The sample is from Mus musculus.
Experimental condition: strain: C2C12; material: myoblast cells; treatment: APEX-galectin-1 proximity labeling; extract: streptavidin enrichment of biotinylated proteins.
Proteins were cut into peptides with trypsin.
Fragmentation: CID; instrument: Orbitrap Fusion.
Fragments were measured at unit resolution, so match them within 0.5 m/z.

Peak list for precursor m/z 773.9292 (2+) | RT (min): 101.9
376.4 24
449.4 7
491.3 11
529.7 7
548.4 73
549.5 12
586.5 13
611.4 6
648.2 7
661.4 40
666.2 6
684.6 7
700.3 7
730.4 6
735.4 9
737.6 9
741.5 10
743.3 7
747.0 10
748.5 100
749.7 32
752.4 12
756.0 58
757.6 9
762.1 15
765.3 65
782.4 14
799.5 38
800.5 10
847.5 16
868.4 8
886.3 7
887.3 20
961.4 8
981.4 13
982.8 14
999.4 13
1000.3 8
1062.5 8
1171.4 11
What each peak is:
376.4 y1
491.3 y2
548.4 y3
549.5 y3 13C
661.4 y4
700.3 b6
730.4 y5-H2O
748.5 y5
765.3 prec-H2O 2+
782.4 b7-NH3
799.5 b7
800.5 b7 13C
847.5 y6
868.4 b8-H2O
999.4 b9
1000.3 b9 13C
1062.5 y8
Leading candidate: ILEETNVSLGDK(+229.16) [99%]
Molecular formula: C64[13C]4H116N15[15N]O24; Calculated mass: 1545.8453 Da; Share of listed intensity explained: 60%; Backbone bonds with an ion: 7 of 11; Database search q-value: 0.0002; Protein match: Transport and Golgi organization protein 1 homolog (Mia3, Q8BI84); Position in protein: 1298-1309; Order taken from the database: I1-E4, T5-N6